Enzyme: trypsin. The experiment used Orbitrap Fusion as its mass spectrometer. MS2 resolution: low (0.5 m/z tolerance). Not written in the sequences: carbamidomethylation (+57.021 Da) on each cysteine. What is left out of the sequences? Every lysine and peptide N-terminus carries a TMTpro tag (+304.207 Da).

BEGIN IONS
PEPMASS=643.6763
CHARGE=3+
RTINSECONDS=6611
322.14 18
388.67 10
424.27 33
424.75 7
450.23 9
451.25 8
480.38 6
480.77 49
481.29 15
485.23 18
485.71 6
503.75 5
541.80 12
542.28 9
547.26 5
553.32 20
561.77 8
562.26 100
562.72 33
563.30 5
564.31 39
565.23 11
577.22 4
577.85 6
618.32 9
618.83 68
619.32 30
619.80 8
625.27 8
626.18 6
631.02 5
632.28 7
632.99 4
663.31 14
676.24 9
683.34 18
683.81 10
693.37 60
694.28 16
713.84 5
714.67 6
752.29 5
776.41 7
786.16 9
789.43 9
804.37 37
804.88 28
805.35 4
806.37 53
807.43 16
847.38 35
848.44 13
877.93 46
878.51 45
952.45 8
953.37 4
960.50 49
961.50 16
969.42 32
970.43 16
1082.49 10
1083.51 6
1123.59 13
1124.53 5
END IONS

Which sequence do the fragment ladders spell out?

The 3+ precursor ion, m/z 643.6763, has neutral mass 1928.007 Da.

The y-ion series, read from the C-terminus, with a start of 19.018 (water plus a proton):
y2 322.14: +303.12 = a gap consistent with F + R, or M(+15.99) + R
y3 450.23: +128.09 = Q
y4 564.31: +114.08 = N
y5 693.37: +129.06 = E
y6 806.37: +113.00 = L/I
y7 969.42: +163.05 = Y
y8 1082.49: +113.07 = L/I
The whole peptide (MH+) lies 846.52 above the last y ion, matching a gap that this step does not resolve

The b series goes from the N-terminus, and its starting value is a proton (1.007):
b(n) 663.31: +662.30 = a gap that this step does not resolve
b(n) 776.41: +113.10 = L/I
b(n) 847.38: +70.97 = A
b(n) 960.50: +113.12 = L/I
b(n) 1123.59: +163.09 = Y

Partial sequence: [gap 662.30]LALYLENQ[gap 303.12]. Read L as L or I.

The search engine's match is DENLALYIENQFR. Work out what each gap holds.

(+304.21)-DEN weighs 662.320, for the gap of 662.30.
FR weighs 303.170, for the gap of 303.12.
Its calculated mass is 1927.996 Da, and the precursor gives 1928.007.

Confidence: very strong, 99%
Peak annotations: y2 = 322.14, b4²⁺ = 388.67, y3 = 450.23, b6²⁺ = 480.77, y7²⁺ = 485.23, y8²⁺ = 541.80, y4-NH3 = 547.26, b7-H2O²⁺ = 553.32, b7²⁺ = 562.26, y4 = 564.31, y4+i = 565.23, y9²⁺ = 577.22, b8²⁺ = 618.83, y10-NH3²⁺ or y10-H2O²⁺ = 625.27, b3 = 663.31, y5-NH3 = 676.24, b9²⁺ = 683.34, y5 = 693.37, y5+i = 694.28, b4 = 776.41, b11²⁺ = 804.37, y6 = 806.37, y6+i = 807.43, b5 = 847.38, b5+i = 848.44, b12²⁺ = 877.93, y7-NH3 = 952.45, y7-NH3+i = 953.37, b6 = 960.50, b6+i = 961.50, y7 = 969.42, y7+i = 970.43, y8 = 1082.49, y8+i = 1083.51, b7 = 1123.59, b7+i = 1124.53